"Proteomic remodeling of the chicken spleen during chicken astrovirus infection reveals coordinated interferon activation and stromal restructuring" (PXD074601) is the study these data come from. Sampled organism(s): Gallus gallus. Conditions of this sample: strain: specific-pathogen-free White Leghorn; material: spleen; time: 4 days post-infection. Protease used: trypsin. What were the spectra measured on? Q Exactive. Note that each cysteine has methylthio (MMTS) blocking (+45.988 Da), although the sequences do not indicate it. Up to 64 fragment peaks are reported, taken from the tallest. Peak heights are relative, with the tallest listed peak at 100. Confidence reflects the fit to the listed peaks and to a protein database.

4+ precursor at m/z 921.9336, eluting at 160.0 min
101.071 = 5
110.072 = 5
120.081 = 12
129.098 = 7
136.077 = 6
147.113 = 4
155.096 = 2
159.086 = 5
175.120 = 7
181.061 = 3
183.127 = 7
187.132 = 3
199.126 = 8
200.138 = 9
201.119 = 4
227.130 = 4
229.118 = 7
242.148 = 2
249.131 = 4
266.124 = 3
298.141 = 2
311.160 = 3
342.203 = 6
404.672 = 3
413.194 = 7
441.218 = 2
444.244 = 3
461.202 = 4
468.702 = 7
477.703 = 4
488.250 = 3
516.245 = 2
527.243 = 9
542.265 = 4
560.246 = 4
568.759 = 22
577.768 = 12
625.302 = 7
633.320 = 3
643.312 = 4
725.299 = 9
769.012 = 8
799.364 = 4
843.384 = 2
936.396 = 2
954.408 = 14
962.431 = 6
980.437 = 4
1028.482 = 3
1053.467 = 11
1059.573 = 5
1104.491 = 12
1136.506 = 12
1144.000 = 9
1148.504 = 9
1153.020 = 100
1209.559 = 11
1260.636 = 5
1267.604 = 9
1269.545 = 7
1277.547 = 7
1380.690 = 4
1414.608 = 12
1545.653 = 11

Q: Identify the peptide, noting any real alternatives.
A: HQWGTDTQVTLIPTFDSLVMHEWYQETHER [99%]

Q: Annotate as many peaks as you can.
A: imm(Q) = 101.071, imm(H) = 110.072, imm(F) = 120.081, imm(Y) = 136.077, y1 = 175.120, b2 = 266.124, b7-H2O++ = 404.672, y3 = 441.218, internal PTFD = 461.202, b8-H2O++ = 468.702, b8++ = 477.703, b9++ = 527.243, y4 = 542.265, b10-H2O++ = 568.759, b10++ = 577.768, b11-H2O++ = 625.302, b6 = 725.299, y18+++ = 769.012, y6 = 799.364, b8-H2O = 936.396, b8 = 954.408, y7 = 962.431, y15++ = 980.437, b9 = 1053.467, y17++ = 1104.491, b10-H2O = 1136.506, y18-H2O++ = 1144.000, y8 = 1148.504, y18++ = 1153.020, y19++ = 1209.559, b11 = 1267.604, y9 = 1277.547, b12 = 1380.690, y10 = 1414.608, y11 = 1545.653

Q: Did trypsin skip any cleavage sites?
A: No site was missed.